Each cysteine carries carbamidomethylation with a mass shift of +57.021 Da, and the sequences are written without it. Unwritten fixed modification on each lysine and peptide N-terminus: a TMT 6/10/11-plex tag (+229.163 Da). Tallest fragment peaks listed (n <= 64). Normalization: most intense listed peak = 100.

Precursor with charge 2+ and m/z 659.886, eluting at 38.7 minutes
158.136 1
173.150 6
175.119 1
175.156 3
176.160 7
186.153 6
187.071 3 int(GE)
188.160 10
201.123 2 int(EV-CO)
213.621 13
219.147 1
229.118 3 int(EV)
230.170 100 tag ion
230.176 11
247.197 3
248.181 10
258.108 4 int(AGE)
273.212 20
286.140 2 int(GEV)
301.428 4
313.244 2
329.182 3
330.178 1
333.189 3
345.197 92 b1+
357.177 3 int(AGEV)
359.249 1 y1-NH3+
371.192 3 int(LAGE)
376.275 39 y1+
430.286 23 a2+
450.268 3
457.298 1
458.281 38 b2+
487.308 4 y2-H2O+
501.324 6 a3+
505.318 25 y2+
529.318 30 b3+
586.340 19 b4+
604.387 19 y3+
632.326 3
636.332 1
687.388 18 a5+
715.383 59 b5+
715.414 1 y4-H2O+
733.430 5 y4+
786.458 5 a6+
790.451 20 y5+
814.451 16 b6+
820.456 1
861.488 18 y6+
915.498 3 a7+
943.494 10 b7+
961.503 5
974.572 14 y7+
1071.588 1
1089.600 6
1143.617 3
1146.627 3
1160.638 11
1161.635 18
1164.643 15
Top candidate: DLAGEVEK
Probability correct: 99%
Lower-ranked matches: none
Elemental formula: C52[13C]8H101N11[15N]2O19
Bond coverage: 7 of 7
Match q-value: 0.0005
Species: Mus musculus

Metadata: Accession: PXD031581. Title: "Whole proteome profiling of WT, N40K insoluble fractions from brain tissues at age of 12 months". This one is from Mus musculus. Recorded for this sample: run type: fraction series; material: hippocampus; time: 12 months of age; extract: RIPA-insoluble fraction (8 M urea, 2% SDS); tmt mix: wild type and N40K transgenic; fraction: 29. Proteolysis: trypsin. Spectra were recorded on Q Exactive HF using HCD fragmentation.